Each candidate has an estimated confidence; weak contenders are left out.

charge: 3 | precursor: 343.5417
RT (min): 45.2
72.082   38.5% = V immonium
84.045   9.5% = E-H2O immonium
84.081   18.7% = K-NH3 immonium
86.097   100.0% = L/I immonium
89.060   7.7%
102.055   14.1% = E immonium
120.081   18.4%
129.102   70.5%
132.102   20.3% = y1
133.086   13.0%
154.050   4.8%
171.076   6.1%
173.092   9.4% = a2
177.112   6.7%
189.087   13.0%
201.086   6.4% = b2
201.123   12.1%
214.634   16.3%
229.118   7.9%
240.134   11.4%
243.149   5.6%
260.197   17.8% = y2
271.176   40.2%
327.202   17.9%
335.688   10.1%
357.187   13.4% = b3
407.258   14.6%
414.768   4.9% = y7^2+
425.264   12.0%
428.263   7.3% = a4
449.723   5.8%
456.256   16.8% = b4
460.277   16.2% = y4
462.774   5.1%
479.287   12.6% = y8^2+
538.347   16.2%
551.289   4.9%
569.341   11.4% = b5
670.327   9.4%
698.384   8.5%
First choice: AERVLAEKL
Estimated probability: 0.99
Mods: none | Formula: C45H81N13O14 | Precursor error: +0.7 ppm | Intensity explained: 48% | Bonds covered: 7 of 8 | Source protein: Plectin (PLEC, Q15149) | Location: 1968-1976 | Species: Homo sapiens | Measured neutral mass: 1027.603 Da | Order taken from the database: A6-E7

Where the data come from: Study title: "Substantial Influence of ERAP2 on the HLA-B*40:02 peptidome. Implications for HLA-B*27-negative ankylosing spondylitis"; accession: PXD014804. The biological material was derived from Homo sapiens. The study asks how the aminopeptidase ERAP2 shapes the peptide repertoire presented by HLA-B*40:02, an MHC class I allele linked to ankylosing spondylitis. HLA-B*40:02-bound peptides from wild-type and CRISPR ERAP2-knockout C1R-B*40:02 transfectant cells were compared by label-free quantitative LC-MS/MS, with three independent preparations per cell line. The sample: strain: HMy2.C1R transfected with HLA-B*40:02; material: B lymphoblastoid cells; extract: HLA class I-bound peptides (W6/32 immunoaffinity, acid elution). Take into account that no protease digestion was applied to these peptides. The instrument in this experiment was Q Exactive; ions were fragmented by HCD.